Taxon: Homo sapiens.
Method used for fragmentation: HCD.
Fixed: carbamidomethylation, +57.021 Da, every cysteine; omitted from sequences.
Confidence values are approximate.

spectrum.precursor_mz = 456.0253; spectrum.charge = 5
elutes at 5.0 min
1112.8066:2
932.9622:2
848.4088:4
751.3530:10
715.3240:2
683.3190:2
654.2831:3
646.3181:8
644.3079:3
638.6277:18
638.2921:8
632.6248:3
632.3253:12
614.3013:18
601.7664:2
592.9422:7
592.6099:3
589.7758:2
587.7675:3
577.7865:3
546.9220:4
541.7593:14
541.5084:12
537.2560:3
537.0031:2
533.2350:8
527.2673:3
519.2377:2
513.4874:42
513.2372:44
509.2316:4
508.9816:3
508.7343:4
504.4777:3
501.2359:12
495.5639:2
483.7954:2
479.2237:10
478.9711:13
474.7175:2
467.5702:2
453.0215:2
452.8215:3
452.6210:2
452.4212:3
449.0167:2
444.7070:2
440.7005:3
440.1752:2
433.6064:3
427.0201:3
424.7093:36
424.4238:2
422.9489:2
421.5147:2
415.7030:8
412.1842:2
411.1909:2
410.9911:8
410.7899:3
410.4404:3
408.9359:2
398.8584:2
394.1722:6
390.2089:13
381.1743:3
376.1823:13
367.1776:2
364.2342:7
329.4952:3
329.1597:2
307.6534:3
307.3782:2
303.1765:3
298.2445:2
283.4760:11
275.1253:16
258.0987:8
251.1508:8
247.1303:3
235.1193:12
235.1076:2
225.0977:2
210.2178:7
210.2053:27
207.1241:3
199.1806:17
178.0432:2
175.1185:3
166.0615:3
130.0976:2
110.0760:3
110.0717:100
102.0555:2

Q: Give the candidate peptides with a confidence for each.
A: ILHHHHHQNHHPHSHSQR
Reliability: secure

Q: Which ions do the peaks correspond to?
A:
imm(H) 110.0717
y1 175.1185
a2 199.1806
HP-28 internal 207.1241
HS internal 225.0977
HP internal 235.1193
HH-28 internal 247.1303
b4^2 251.1508
HH internal 275.1253
y7^3 283.4760
y2 303.1765
y5^2 307.6534
y8^3 329.1597
b3 364.2342
y6-18^2 367.1776
y6^2 376.1823
y3 390.2089
y16^5 410.7899
HHH internal 412.1842
y7-18^2 415.7030
y7^2 424.7093
precursor-18^5 452.4212
precursor-17^5 452.6210
precursor-17^5+i 452.8215
precursor-17^5+2i 453.0215
y12^3 501.2359
y4 527.2673
y13^3 546.9220
b9^2 577.7865
y14^3 592.6099
y5 614.3013
y15^3 638.2921
y15^3+i 638.6277
b10^2 646.3181
y6 751.3530
y7 848.4088